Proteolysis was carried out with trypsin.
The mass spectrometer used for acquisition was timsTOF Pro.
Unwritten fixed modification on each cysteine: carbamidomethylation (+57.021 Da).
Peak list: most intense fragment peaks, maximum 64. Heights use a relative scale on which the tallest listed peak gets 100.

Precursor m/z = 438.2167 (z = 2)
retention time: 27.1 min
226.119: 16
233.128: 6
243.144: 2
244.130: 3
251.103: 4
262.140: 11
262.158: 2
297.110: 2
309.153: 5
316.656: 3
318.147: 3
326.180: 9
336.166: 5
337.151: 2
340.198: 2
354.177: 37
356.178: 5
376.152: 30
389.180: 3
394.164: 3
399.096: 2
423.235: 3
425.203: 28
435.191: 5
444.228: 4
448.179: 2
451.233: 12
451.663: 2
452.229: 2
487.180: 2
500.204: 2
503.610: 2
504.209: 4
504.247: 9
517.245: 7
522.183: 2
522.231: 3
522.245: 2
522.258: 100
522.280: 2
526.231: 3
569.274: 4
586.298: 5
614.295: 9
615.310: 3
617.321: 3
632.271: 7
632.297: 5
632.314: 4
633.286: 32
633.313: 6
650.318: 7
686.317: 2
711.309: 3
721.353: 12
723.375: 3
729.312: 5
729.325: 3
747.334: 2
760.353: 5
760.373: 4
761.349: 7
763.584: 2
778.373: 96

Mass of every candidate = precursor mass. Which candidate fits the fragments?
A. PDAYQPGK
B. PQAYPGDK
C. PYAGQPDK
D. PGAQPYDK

D, sequence PGAQPYDK. b and y ions matched in the spectrum: 2 for A, 6 for B, 8 for C and 11 for D.

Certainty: 99%
Peak annotations: 262.140 is y2 | 425.203 is y3 | 522.258 is y4 | 650.318 is y5 | 721.353 is y6 | 778.373 is y7 | 226.119 is b3 | 354.177 is b4 | 451.233 is b5 | 614.295 is b6 | 729.325 is b7 | 244.130 is y2-18 | 504.247 is y4-18 | 632.297 is y5-18 | 633.286 is y5-17 | 316.656 is y5-18^2 | 761.349 is y7-17 | 336.166 is b4-18 | 337.151 is b4-17 | 711.309 is b7-18 | 326.180 is a4 | 423.235 is a5 | 586.298 is a6 | 376.152 is internal-PYD | 389.180 is internal-QPY | 504.209 is internal-QPYD